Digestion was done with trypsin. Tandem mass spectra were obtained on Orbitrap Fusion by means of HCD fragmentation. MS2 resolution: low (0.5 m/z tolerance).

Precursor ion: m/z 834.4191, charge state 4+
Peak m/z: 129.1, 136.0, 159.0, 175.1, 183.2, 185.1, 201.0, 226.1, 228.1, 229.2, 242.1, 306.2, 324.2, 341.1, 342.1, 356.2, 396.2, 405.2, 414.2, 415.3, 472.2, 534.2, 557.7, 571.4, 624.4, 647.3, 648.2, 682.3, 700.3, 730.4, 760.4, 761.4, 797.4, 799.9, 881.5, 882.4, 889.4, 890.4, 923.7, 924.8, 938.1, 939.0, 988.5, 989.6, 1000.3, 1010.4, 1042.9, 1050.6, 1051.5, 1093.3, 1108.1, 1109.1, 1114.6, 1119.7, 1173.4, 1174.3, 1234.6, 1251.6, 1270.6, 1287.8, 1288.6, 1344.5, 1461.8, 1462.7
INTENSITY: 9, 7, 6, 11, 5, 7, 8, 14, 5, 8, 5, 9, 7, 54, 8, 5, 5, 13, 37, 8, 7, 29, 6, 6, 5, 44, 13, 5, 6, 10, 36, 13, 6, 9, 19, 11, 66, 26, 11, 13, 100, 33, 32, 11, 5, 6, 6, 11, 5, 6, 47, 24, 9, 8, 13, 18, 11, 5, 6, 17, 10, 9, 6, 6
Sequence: LYHPISGIEMEWHAPIPQDMVELIEVMR selected as M+1 [0.90]
Molecular formula: C151H233N37O42S3 | Calculated monoisotopic mass: 3332.6396 Da | Matched intensity: 67% | Backbone bonds with an ion: 18 of 27 | Neutral mass: 3333.647 Da (M+1 peak) | Residues whose order the peaks leave open: L1-H3, P4-I5, G7-E9, W12-H13, A14-I16, P17-Q18
Matched peaks:
136.0: immonium Y
159.0: immonium W
175.1: y1
306.2: y2
324.2: y5^2+
356.2: b6^2+
396.2: b3-H2O
405.2: y3
414.2: b3
415.3: b3 isotope
534.2: y4
571.4: b10^2+
624.4: b5
647.3: y5
648.2: y5 isotope
730.4: y12^2+
760.4: y6
761.4: y6 isotope
797.4: b13^2+
881.5: b8 or b15^2+
889.4: y7
890.4: y7 isotope
938.1: b16^2+
988.5: y8
989.6: y8 isotope
1010.4: b9
1050.6: b18^2+
1108.1: b19^2+
1119.7: y9
1173.4: b20^2+
1234.6: y10
1270.6: b11
1287.8: b22^2+
1344.5: b23^2+ or y11-H2O